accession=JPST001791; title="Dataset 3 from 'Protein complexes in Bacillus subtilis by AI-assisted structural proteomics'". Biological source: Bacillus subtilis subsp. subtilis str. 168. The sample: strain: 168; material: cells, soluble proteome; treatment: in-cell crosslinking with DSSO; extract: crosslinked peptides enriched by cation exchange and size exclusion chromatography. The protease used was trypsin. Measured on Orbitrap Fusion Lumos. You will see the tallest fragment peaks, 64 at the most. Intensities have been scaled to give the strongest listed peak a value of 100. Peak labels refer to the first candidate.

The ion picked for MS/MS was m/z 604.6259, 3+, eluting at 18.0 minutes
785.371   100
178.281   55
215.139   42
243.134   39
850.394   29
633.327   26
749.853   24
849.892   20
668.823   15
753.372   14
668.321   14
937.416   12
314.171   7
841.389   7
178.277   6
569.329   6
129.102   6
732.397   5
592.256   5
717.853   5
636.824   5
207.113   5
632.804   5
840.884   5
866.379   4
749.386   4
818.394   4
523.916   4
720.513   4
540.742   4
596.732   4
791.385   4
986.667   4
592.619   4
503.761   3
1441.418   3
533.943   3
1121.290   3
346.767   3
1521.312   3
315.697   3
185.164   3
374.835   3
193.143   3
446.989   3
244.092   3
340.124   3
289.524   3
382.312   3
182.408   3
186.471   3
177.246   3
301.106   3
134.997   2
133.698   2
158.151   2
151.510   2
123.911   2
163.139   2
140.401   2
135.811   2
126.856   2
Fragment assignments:
  633.327 y_5
  732.397 y_6 +V
  503.761 y_8(2+) +HH
  632.804 y_10(2+) +EE
  668.321 y_11(2+) +A
  749.853 y_12(2+) +Y
  785.371 y_13(2+) +A
  523.916 y_13(3+)
  849.892 y_14(2+) +E
  243.134 b_2 +LE
  314.171 b_3 +A
  540.742 b_9(2+)
  129.102 y_1-H2O
  569.329 y_5-CH4SO
  717.853 y_12-CH4SO(2+)
  753.372 y_13-CH4SO(2+)
  840.884 y_14-H2O(2+)
  215.139 a_2
  668.823 y_11(2+) M+1
  841.389 y_14-H2O(2+) M+1
  850.394 y_14(2+) M+1
Best hit: LEAYAEEHHVPIM[Oxidation]EK
How sure: 99%
Close rivals: nothing close
Elemental formula: C80H122N20O26S | Calculated mass: 1810.8560 Da | Error: -0.1 ppm | Matched intensity: 66% | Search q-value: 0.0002 | From protein: tRNA 5-hydroxyuridine methyltransferase (trmR, O32036) | Location: 26-40 | Neutral mass: 1810.856 Da | Stretches of unproven order: P11-K15